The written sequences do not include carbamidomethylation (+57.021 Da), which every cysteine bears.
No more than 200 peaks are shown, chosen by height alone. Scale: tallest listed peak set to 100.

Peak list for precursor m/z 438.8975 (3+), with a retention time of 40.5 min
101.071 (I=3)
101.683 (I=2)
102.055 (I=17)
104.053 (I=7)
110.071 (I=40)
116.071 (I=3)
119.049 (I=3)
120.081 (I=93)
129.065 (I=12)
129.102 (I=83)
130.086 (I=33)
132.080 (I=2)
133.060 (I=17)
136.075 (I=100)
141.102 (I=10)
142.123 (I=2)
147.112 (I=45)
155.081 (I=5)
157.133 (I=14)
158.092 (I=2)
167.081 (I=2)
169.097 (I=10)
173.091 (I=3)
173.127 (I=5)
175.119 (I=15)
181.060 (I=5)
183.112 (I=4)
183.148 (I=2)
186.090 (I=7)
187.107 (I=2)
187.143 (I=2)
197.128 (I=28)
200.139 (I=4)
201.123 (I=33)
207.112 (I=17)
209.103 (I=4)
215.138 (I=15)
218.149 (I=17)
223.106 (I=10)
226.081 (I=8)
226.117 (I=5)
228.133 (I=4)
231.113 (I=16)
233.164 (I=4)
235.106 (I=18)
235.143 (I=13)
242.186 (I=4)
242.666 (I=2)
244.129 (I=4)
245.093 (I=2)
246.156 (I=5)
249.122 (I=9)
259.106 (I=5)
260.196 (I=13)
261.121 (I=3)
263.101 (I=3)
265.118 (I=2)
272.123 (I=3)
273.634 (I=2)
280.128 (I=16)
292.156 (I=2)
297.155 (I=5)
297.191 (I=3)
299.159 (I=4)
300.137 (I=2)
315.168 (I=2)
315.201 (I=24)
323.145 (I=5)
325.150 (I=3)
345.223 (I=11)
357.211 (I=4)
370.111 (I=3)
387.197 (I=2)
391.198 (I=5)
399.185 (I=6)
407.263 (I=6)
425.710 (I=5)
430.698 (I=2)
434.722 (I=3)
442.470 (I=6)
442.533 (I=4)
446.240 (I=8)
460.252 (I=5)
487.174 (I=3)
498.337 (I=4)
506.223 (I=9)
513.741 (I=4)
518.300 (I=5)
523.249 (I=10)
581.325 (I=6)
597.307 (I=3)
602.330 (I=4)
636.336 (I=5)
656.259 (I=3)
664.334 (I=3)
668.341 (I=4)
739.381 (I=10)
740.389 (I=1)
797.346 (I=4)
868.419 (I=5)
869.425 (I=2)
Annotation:
- 175.119: y1+
- 345.223: y3+
- 460.252: y4+
- 597.307: y5+
- 299.159: y5++
- 668.341: y6+
- 739.381: y7+
- 868.419: y8+
- 434.722: y8++
- 158.092: y1-NH3+
- 425.710: y8-H2O++
- 157.133: a2+
- 272.123: int. EAA
- 102.055: imm E
- 110.071: imm H
- 136.075: imm Y
- 740.389: y7+ 13C
- 869.425: y8+ 13C
Interpretation: LAYVEAAHDIGR - secure, 99%
Monoisotopic mass: 1313.6728 Da
Backbone bonds with an ion: 7 of 11
Protein match: Selenium-dependent molybdenum hydroxylase 1 (HMPREF9195_00863, A0AA87NTT9)
Residues: 762-773
Measured neutral mass: 1313.671 Da
Order taken from the database: L1-V4, I10-G11

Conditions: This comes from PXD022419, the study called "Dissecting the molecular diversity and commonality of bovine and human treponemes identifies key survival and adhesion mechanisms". Conditions of this sample: material: cell pellet. The protease used was trypsin. Acquisition instrument: Q Exactive.